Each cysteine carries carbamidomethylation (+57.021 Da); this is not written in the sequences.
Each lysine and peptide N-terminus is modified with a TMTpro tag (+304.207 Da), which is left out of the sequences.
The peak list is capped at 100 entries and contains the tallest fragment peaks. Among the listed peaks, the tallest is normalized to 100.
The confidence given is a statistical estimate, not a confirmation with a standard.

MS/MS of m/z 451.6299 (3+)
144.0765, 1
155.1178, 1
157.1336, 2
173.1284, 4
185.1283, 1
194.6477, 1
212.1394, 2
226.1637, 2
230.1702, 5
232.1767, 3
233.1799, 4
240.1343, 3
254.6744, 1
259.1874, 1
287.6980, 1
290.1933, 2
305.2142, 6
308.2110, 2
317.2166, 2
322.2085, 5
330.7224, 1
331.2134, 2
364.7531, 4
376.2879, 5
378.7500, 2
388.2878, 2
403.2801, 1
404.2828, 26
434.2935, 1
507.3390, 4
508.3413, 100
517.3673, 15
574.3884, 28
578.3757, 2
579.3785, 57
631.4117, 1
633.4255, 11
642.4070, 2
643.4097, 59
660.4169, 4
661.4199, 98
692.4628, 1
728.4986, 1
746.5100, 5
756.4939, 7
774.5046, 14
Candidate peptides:
1. VLGSIAGK: 99%
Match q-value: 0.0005
Source protein: Inositol 1,4,5-trisphosphate-gated calcium channel ITPR1 (Itpr1, P11881)
Protein positions: 452-459
Fragment matches: 508.3413 is y2 | 661.4199 is b4 | 643.4097 is b4-H2O | 579.3785 is y3 | 574.3884 is b3 | 404.2828 is b1 | 517.3673 is b2 | 774.5046 is b5 | 633.4255 is a4 | 756.4939 is b5-H2O | 305.2142 is whole tag | 376.2879 is a1 | 746.5100 is a5 | 157.1336 is IA-CO internal | 290.1933 is y3++ | 226.1637 is y1++ | 254.6744 is y2++ | 692.4628 is y4 | 434.2935 is y1-NH3 | 185.1283 is IA internal

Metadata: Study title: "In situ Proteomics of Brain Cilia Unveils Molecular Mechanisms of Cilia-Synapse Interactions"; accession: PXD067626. Sampled organism(s): Mus musculus. The peptides come from proteins digested with trypsin. Method used for fragmentation: HCD.